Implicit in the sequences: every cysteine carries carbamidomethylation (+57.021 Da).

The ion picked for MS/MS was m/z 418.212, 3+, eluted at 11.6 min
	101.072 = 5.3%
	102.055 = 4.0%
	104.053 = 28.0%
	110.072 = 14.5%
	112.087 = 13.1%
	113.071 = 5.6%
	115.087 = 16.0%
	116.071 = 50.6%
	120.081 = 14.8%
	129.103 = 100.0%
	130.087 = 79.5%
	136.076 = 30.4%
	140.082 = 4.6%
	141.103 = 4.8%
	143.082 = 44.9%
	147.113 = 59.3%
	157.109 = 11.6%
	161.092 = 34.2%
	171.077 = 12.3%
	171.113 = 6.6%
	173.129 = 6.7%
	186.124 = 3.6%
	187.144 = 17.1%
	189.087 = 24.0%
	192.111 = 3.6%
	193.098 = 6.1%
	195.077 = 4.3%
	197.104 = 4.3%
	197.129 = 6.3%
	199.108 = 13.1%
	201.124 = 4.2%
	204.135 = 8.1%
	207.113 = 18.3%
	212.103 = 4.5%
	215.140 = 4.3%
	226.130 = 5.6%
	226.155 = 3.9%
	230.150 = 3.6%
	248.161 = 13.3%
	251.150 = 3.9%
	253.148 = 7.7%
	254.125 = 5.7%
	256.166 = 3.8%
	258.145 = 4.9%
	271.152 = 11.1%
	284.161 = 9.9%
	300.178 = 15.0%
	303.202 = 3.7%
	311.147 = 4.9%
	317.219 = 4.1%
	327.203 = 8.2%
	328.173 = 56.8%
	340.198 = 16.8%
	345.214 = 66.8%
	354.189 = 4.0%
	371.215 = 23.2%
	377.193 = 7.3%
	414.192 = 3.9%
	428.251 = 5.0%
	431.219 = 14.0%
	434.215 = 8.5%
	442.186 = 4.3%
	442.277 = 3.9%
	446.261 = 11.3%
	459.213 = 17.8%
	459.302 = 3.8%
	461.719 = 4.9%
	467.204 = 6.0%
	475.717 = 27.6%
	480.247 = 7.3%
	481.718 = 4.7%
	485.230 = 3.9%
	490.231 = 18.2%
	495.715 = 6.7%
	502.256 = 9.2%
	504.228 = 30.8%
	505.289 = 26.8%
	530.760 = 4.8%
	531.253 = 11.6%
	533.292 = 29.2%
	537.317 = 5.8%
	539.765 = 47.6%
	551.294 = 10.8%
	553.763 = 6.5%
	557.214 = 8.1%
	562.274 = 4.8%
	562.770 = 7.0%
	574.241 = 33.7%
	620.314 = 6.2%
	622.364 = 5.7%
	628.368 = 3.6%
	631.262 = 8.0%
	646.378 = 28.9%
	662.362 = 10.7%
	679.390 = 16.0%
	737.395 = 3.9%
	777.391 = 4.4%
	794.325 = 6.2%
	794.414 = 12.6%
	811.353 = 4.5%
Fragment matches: 147.113 (y1 +K) | 303.202 (y3 +GV) | 459.302 (y4 +R) | 622.364 (y5 +Y) | 679.390 (y6 +G) | 340.198 (y6²⁺) | 794.414 (y7 +D) | 271.152 (b2 +RN) | 328.173 (b3 +G) | 459.213 (b4 +M) | 574.241 (b5 +D) | 631.262 (b6 +G) | 794.325 (b7 +Y) | 475.717 (b8²⁺ +R) | 504.228 (b9²⁺ +G) | 553.763 (b10²⁺ +V) | 129.103 (y1-H2O) | 130.087 (y1-NH3) | 442.277 (y4-NH3) | 662.362 (y6-NH3) | 777.391 (y7-NH3) | 539.765 (y10-H2O²⁺) | 254.125 (b2-NH3) | 311.147 (b3-NH3) | 442.186 (b4-NH3) | 557.214 (b5-NH3) | 467.204 (b8-NH3²⁺) | 495.715 (b9-NH3²⁺) | 300.178 (a3) | 431.219 (a4) | 377.193 (GYR internal) | 434.215 (GYRG internal) | 104.053 (M immonium) | 112.087 (R-NH3 immonium) | 136.076 (Y immonium)
Candidate: RNGMDGYRGVK (99%)
Monoisotopic mass: 1251.6142 Da
Backbone bonds with an ion: 9 of 10
Protein match: Lysozyme C-1 (Lyz1, P17897)
Location: 32-42
Precursor neutral mass: 1251.614 Da

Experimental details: In terms of species, the sample is from Mus musculus. The sample: fraction: SAX fraction pH 11. enzyme=trypsin. The experiment used HCD for fragmentation.